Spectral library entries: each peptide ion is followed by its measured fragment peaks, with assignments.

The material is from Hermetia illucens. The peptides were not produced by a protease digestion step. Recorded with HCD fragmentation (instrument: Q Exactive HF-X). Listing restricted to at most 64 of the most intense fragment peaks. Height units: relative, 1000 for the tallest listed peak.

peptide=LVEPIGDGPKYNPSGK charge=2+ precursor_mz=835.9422
126.06 <57>
129.10 <167> y1-H2O
136.08 <41> immonium Y
138.05 <67>
147.11 <63> y1
169.13 <79>
183.15 <207> int PI-CO
185.16 <514> a2
186.08 <54>
197.13 <79>
204.09 <42>
204.13 <158> y2
211.14 <77> int PI
213.16 <519> b2
214.12 <44>
214.16 <54> b2 isotope
268.17 <228> int PIG
285.15 <66>
291.17 <46> y3
297.16 <54>
339.20 <140>
342.20 <89> b3
368.19 <47>
369.20 <49>
370.21 <62> y4-H2O
383.19 <157> int PIGD
386.20 <50>
388.22 <272> y4
410.24 <110>
411.24 <135>
422.24 <89>
440.25 <49>
474.25 <53> y9++
481.28 <72>
482.28 <100>
493.28 <101>
494.28 <171>
502.26 <85> y5
511.29 <57>
512.30 <85>
524.30 <45>
560.28 <191> y11++
564.31 <107>
565.32 <184>
582.33 <49>
583.33 <91>
616.82 <76> y12++
636.36 <111>
656.34 <77> y13-H2O++
663.35 <122>
665.34 <1000> y13++
711.85 <45>
720.86 <310> y14-H2O++
729.87 <162> y14++
732.34 <63>
890.48 <70> y8
942.47 <103>
947.49 <349> y9
1062.53 <88> y10
1119.55 <302> y11
1232.64 <62> y12
1283.66 <51> b12
1329.68 <302> y13
1458.71 <49> y14
Confidence in the match: 99%

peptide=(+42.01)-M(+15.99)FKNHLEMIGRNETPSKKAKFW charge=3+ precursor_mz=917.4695
190.05 <85> b1
200.14 <38>
213.12 <20>
231.15 <20>
276.17 <91>
304.89 <35>
309.18 <1000>
328.24 <23>
352.17 <73> y2
480.26 <52> y3
515.26 <24> b4-CH4SO
551.30 <36> y4
679.40 <20> y5
736.39 <30>
737.40 <23> y12-H2O++
758.06 <32>
765.41 <24> b6-CH4SO
774.91 <20> y13++
779.09 <33>
779.41 <71>
785.93 <21>
786.42 <21>
800.42 <52>
816.42 <20>
822.11 <31>
822.43 <57>
822.78 <41>
823.10 <19>
828.11 <49>
828.44 <103>
829.41 <24> b6
843.44 <56>
849.44 <62>
854.79 <42>
855.45 <36>
874.40 <27>
880.42 <20> b14++
890.14 <22>
890.46 <48>
891.14 <32>
896.14 <150> precursor-CH4SO+++
900.43 <31>
911.48 <29> precursor-H2O+++
911.80 <64> precursor-NH3+++
962.00 <20>
968.52 <20>
984.54 <24>
991.57 <24> y8
1004.52 <31>
1018.05 <28> y17++
1032.56 <24>
1036.52 <24> b17++
1041.55 <28>
1068.57 <27>
1086.57 <43> y18++
1087.07 <72> y18++ isotope
1101.06 <22>
1104.09 <23>
1143.61 <45> y19++
1144.09 <93>
1164.63 <23>
1165.66 <19>
1208.15 <18>
1281.19 <21> y21++
Confidence in the match: 99%

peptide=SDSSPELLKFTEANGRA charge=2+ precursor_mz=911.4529
126.06 <59>
129.10 <309>
136.08 <184>
138.06 <70>
157.06 <93>
159.09 <77>
173.13 <277>
185.09 <65> int SP
199.11 <80> int PE-CO
201.12 <185>
203.07 <191> b2
204.09 <66>
227.10 <349> int PE
240.10 <67>
244.13 <82>
272.09 <184> b3-H2O
290.10 <134> b3
303.18 <74> y3
304.90 <66>
329.18 <74>
331.13 <57>
340.19 <415> int PEL
341.11 <61>
359.12 <142> b4-H2O
417.22 <82> y4
445.21 <115>
453.27 <124> int PELL
488.26 <235> y5
497.26 <61> y9++
514.25 <82>
568.19 <65>
603.23 <114> b6
617.30 <146> y6
626.34 <115>
680.29 <69>
682.90 <134>
687.88 <67>
698.30 <130> b7-H2O
714.88 <60> y13-NH3++
716.31 <143> b7
718.35 <426> y7
723.39 <694> y13++
739.42 <105>
766.91 <115> y14++
810.42 <345> y15++
811.41 <60>
829.40 <128> b8
862.97 <62>
865.42 <1000> y8
867.94 <61> y16++
868.47 <156>
875.93 <115>
893.44 <62>
893.95 <80>
902.45 <165> precursor-H2O++
976.49 <66> y9-NH3
993.51 <961> y9
1031.53 <114>
1106.60 <647> y10
1219.68 <265> y11
1256.65 <72>
1257.63 <67>
1348.73 <105> y12
1445.78 <397> y13
Confidence in the match: 99%